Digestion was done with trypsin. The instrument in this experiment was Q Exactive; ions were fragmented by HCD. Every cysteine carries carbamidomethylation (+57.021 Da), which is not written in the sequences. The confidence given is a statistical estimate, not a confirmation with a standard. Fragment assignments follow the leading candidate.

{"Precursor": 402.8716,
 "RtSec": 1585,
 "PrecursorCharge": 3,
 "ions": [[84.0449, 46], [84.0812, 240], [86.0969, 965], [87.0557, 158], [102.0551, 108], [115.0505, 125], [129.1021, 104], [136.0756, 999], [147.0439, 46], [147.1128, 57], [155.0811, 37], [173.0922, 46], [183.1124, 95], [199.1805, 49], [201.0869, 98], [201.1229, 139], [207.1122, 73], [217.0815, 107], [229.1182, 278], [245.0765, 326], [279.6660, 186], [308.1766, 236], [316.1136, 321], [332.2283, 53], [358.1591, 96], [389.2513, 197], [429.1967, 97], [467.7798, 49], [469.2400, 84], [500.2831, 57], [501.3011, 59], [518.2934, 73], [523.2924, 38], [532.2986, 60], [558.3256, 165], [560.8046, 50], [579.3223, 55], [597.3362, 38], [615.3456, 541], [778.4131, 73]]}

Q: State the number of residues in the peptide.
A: It has 9 residues.

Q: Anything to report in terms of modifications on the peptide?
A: Yes, modified as follows: a diglycine remnant of ubiquitin on K8.

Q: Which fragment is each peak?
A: y1 at 147.11; y2 at 389.25; y3 at 518.29; y4 at 615.35; y4(2+) at 308.18; y5 at 778.41; b2 at 229.12; b3 at 358.16; b4 at 429.20; y1-H2O at 129.10; y3-H2O at 500.28; y4-H2O at 597.34; a2 at 201.12; int EA-CO at 173.09; int EA at 201.09; int DE-CO at 217.08; int DE at 245.08; int DEA at 316.11; int PEK(gg) at 469.24; imm E-H2O at 84.04; imm K-NH3 at 84.08; imm L/I at 86.10; imm E at 102.06; imm Y at 136.08

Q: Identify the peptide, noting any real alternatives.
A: LDEAYPEK(gg)K
Match probability: 99%

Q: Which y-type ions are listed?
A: y1, y2, y3, y4 and y5.